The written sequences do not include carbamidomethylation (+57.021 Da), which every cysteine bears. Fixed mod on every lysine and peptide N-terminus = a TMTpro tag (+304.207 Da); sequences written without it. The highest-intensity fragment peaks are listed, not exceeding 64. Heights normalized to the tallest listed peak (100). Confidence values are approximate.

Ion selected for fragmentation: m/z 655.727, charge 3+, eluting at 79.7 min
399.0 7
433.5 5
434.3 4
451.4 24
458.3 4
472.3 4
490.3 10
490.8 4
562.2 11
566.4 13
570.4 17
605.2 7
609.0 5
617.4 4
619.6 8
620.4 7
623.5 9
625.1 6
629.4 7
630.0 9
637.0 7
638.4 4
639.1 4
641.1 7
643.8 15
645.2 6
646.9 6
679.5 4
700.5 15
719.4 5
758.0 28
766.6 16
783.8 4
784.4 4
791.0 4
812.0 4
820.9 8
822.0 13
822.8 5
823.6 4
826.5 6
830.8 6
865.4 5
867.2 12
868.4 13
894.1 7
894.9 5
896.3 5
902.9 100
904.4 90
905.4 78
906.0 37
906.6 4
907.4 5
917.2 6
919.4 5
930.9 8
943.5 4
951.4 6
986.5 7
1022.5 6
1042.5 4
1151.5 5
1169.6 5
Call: EKLCFLDK
ID confidence: 99%
Modifications: only the fixed ones
Calculated monoisotopic mass: 1964.1587 Da
Cleavages seen: 6 of 7
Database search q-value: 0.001
From protein: Very-long-chain enoyl-CoA reductase (Tecr, Q9CY27)
Protein positions: 15-22
Precursor neutral mass: 1964.159 Da
Residues the ladder does not order: K2-L3
Ions assigned: {"451.4": "y1", "490.3": "b3(2+)", "566.4": "y2", "570.4": "b4(2+)", "643.8": "b5(2+)", "679.5": "y3", "700.5": "b6(2+)", "758.0": "b7(2+)", "766.6": "y7(2+)", "826.5": "y4", "986.5": "y5"}

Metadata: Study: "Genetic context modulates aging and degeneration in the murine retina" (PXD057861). Source species: Mus musculus. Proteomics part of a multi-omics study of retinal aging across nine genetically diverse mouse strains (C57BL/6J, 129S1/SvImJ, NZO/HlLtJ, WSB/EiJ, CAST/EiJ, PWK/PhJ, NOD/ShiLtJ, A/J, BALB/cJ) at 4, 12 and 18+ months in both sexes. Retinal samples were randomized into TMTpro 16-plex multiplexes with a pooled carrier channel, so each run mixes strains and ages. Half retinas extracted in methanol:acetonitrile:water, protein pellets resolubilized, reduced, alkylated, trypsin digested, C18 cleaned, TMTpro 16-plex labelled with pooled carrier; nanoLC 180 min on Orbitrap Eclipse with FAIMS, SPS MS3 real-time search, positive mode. Conditions of this sample: material: retina; mixed conditions: nine mouse strains at 4, 12 and 18 months, both sexes, plus pooled carrier channel. Peptides were produced with trypsin as the protease. MS/MS on Orbitrap Eclipse, fragmentation by CID. Expect fragment mass errors of up to 0.5 m/z.